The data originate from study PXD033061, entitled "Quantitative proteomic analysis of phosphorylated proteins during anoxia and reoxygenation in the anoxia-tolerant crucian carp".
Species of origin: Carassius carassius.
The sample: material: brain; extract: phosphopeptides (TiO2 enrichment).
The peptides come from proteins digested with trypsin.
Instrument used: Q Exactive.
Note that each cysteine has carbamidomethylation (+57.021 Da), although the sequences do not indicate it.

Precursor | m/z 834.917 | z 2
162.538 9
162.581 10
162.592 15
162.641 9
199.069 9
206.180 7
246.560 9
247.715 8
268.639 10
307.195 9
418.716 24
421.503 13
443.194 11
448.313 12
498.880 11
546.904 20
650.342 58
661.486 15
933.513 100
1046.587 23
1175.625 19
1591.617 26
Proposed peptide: YNSEEIAMATVTALR
How sure: 60%
Other possibilities: -
Precursor neutral mass: 1667.819 Da
Peak labels: 933.513 y9, 1046.587 y10, 1175.625 y11